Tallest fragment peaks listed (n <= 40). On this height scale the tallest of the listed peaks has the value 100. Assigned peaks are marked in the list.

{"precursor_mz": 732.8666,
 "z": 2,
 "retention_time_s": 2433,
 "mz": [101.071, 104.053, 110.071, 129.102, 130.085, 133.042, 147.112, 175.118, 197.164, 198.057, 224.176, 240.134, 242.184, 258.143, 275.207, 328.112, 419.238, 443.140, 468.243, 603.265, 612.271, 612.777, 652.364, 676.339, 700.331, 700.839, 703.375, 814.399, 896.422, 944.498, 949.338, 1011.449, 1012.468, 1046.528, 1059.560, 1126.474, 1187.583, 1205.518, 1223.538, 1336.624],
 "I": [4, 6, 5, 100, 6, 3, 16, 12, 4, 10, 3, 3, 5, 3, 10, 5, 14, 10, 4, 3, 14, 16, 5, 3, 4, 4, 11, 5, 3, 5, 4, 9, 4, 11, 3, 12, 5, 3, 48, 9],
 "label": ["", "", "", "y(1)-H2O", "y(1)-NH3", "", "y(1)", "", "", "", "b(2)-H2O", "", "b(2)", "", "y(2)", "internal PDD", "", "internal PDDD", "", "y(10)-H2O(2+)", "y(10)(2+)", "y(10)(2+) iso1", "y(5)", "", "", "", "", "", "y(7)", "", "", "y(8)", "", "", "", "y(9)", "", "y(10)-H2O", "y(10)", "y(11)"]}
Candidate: KLPDDDEFTEKK
Certainty: high
Competing matches: none
Monoisotopic mass: 1463.7144 Da
Bond coverage: 8 of 11
From protein: Guanylate cyclase (MEDL_20073, A0A8S3RGD5)
Taxon: Mytilus edulis
Measured neutral mass: 1463.719 Da
Order taken from the database: D6-E7, F8-E10

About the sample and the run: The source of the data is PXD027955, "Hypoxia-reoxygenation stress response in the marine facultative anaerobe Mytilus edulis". Sample origin: Mytilus edulis. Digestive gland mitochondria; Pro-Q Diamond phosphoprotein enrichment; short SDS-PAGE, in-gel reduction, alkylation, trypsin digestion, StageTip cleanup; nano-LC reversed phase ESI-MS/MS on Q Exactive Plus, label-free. Experimental condition: material: digestive gland mitochondria; extract: phosphoprotein enrichment; treatment: hypoxia-reoxygenation (10 min anoxia, 15 min reoxygenation). Proteins were cut into peptides with trypsin.